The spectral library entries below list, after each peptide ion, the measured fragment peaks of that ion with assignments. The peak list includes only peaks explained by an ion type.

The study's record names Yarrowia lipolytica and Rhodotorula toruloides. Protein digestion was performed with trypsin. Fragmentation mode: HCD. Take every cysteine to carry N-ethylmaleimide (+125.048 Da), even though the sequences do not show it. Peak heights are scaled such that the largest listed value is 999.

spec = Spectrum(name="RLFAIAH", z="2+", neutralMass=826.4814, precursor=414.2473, mzs=[110.070,112.086,120.080,156.076,209.102,227.113,417.261,460.301,471.272,488.297,573.386,584.352,601.381,644.424,655.394,672.418], intensities=[488,14,42,999,72,196,35,54,67,226,252,41,323,535,29,556], annotation=["imm H","imm R-NH3","imm F","y(1)","y(2)-H2O","y(2)","b(3)","a(4)","b(4)-NH3","b(4)","a(5)","b(5)-NH3","b(5)","a(6)","b(6)-NH3","b(6)"])
Reliability: very likely, 90%

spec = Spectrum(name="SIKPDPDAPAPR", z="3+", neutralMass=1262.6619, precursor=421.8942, mzs=[173.128,175.118,201.124,213.087,220.634,255.145,272.171,341.182,343.209,377.189,425.164,440.262,496.202,511.299,541.298,753.378], intensities=[384,174,81,106,401,131,137,58,247,57,46,999,49,130,200,272], annotation=["a(2)","y(1)","b(2)","internal-PD","y(4)^2+","y(2)-NH3","y(2)","internal-KPD","y(3)","b(7)^2+","internal-PDPD","y(4)","internal-PDPDA","y(5)","b(5)","b(7)"])
Reliability: near certain, 99%

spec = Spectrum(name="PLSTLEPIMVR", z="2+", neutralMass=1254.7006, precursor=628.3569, mzs=[175.119,183.149,201.123,211.144,274.188,280.166,298.176,381.214,399.224,405.228,431.215,470.770,484.313,494.298,512.308,514.285,598.340,613.356,615.365,619.356,623.341,641.351,726.398,744.408,857.492,958.539,1027.558,1045.570,1140.644,1158.653], intensities=[46,468,16,238,11,28,117,60,46,17,12,12,38,33,30,12,18,14,433,112,19,43,23,280,202,221,30,999,13,198], annotation=["y(1)","a(2)","internal-LS","b(2)","y(2)","b(3)-H2O","b(3)","b(4)-H2O","b(4)","y(3)","internal-STLE","y(8)-H2O^2+","a(5)","b(5)-H2O","b(5)","y(9)-H2O^2+","y(5)-NH3","a(6)","y(5)","parent-H2O^2+","b(6)-H2O","b(6)","y(6)-H2O","y(6)","y(7)","y(8)","y(9)-H2O","y(9)","y(10)-H2O","y(10)"])
Reliability: near certain, 99%

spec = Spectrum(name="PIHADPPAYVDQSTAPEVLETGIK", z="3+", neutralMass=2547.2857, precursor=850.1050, mzs=[110.070,136.075,147.112,199.106,215.101,216.096,227.102,235.144,244.092,263.138,266.149,298.140,317.217,324.129,326.170,343.160,348.202,364.689,378.164,400.208,418.265,419.241,429.213,439.256,481.739,493.281,516.254,528.281,528.797,531.272,534.267,547.307,568.293,588.786,631.320,643.308,652.818,660.390,669.349,677.861,687.329,696.334,737.852,746.861,759.460,773.369,782.373,799.409,888.502,962.472,967.549,985.555,999.016,1008.023,1056.592,1061.537,1157.639,1176.565,1244.670,1304.630,1355.693,1372.723,1487.758,1563.748], intensities=[32,199,28,19,29,18,48,19,68,20,28,19,25,72,48,40,40,22,27,62,97,28,35,33,153,194,43,45,20,57,276,73,26,110,31,111,78,76,20,16,49,42,53,13,90,50,44,337,48,412,33,999,16,60,231,191,231,127,196,42,39,29,81,32], annotation=["imm H","imm Y","y(1)","internal-PE-CO","internal-VD","internal-QS","internal-PE","internal-YV-CO","internal-DQ","internal-YV","internal-PPA","internal-APE","y(3)","internal-HAD","internal-PEV","internal-VDQ","b(3)","b(7)^2+","internal-YVD","b(8)^2+","y(4)","b(4)","internal-PPAY","internal-PEVL","b(9)^2+","y(9)^2+","b(5)-H2O","internal-PPAYV","y(10)^2+","b(10)^2+","b(5)","y(5)","internal-PEVLE","b(11)^2+","b(6)","internal-PPAYVD","b(12)^2+","y(6)","internal-PEVLET","y(13)-H2O^2+","b(13)-H2O^2+","b(13)^2+","b(14)-H2O^2+","b(14)^2+","y(7)","b(15)-H2O^2+","b(15)^2+","b(8)","y(8)","b(9)","y(9)-H2O","y(9)","y(19)-H2O^2+","y(19)^2+","y(10)","b(10)","y(11)","b(11)","y(12)","b(12)","y(13)-NH3","y(13)","y(14)","b(15)"])
Reliability: near certain, 99%